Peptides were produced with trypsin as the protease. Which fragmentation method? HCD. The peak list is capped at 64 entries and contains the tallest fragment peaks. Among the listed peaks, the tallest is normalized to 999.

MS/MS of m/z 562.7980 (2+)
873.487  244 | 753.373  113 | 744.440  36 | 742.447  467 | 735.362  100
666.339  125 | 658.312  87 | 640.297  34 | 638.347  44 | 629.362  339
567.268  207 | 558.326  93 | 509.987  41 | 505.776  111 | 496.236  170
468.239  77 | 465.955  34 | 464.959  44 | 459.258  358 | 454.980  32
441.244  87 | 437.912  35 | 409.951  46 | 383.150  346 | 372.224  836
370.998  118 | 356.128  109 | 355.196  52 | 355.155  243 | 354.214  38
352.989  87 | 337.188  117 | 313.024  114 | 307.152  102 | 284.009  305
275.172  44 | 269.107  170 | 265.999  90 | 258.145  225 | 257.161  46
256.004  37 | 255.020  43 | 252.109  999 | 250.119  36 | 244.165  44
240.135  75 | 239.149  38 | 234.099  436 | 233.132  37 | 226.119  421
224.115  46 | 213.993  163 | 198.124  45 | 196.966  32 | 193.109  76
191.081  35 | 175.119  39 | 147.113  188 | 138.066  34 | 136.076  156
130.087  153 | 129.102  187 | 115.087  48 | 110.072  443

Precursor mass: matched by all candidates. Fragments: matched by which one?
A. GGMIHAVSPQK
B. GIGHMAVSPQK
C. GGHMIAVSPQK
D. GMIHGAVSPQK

Best fit: C

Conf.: confident
Explained peaks: 110.072 (immonium H); 129.102 (y1-H2O); 130.087 (y1-NH3); 147.113 (y1); 198.124 (int PQ-CO); 224.115 (a3); 226.119 (int PQ); 234.099 (b3-H2O); 252.109 (b3); 257.161 (y2-H2O); 258.145 (y2-NH3); 269.107 (int HM); 275.172 (y2); 354.214 (y3-H2O); 355.155 (a4); 355.196 (y3-NH3); 372.224 (y3); 383.150 (b4); 441.244 (y4-H2O); 459.258 (y4); 468.239 (a5); 496.236 (b5); 505.776 (y9 2+); 558.326 (y5); 567.268 (b6); 629.362 (y6); 638.347 (a7); 666.339 (b7); 735.362 (b8-H2O); 742.447 (y7); 753.373 (b8); 873.487 (y8)